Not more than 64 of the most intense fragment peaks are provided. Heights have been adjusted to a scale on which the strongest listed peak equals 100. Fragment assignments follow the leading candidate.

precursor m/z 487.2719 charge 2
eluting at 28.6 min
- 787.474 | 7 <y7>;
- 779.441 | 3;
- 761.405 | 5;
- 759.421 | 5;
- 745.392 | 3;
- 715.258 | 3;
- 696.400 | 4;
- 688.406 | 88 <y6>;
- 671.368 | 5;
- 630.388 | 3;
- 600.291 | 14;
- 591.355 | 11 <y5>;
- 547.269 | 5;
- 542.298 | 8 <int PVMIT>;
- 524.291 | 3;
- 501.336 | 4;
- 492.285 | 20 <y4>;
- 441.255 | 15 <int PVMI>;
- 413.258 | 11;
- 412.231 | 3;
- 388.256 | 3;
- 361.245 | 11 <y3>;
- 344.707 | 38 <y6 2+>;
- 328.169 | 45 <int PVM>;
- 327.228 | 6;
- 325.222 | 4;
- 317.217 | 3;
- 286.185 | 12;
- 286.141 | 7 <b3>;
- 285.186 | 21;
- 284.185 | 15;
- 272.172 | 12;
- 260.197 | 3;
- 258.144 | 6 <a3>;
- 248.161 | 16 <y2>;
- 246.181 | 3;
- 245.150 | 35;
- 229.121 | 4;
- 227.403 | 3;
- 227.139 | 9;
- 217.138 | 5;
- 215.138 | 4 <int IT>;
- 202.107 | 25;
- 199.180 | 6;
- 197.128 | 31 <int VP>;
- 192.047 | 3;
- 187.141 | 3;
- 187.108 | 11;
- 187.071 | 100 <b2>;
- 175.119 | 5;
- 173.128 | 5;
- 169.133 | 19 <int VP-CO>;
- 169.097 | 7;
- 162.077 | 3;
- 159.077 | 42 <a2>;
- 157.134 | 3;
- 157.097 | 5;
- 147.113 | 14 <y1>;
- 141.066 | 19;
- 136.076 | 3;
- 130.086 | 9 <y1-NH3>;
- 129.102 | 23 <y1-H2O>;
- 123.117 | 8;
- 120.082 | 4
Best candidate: GEVPVMITK - confident, 99%
PTMs: none; Formula: C43H76N10O13S; Monoisotopic mass: 972.5314 Da; Bonds covered: 7 of 8; Protein's organism: Escherichia coli; Neutral mass: 972.529 Da; Order not fixed by the main ion series: G1-E2

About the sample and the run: Organisms in this study: Escherichia coli and Saccharomyces cerevisiae. Enzyme used for proteolysis: trypsin. MS instrument: Orbitrap Exploris 480 | fragmentation: HCD.